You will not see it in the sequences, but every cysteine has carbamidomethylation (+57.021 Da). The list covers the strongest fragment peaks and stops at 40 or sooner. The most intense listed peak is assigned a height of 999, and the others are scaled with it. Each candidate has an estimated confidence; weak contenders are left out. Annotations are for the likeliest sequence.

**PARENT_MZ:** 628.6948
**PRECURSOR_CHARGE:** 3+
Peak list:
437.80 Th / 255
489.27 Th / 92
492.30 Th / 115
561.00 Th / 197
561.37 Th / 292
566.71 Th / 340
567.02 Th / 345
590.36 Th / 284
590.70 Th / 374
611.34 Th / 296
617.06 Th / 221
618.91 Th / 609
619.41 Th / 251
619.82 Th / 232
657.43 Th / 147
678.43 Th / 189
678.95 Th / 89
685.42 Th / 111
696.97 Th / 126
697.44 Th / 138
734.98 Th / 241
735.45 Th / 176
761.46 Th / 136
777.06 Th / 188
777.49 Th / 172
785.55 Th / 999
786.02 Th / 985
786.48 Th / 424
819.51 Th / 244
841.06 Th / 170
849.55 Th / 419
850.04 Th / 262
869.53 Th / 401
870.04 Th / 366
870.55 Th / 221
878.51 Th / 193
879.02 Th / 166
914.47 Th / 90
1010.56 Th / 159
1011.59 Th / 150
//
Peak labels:
492.30,y(4)
761.46,y(6)
437.80,y(7)^2
678.43,y(11)^2
734.98,y(12)^2
785.55,y(13)^2
849.55,y(14)^2
567.02,y(14)^3
590.70,y(15)^3
685.42,b(6)
1010.56,b(9)
618.91,b(11)^2
696.97,b(12)^2
869.53,b(15)^2
Peptide candidates:
1. DAQTLRPVEIIRPFTK (99%)
Mass error: -0.2 ppm
Explained intensity: 41%
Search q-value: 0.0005
Precursor neutral mass: 1883.063 Da
Order taken from the database: P7-E9, P13-T15

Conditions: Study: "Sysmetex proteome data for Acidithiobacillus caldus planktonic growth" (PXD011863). The sample was taken from Acidithiobacillus caldus. Experimental condition: material: planktonic cells. enzyme=trypsin. Acquisition instrument: LTQ Orbitrap Elite. Fragments were measured at unit resolution, so match them within 0.5 m/z.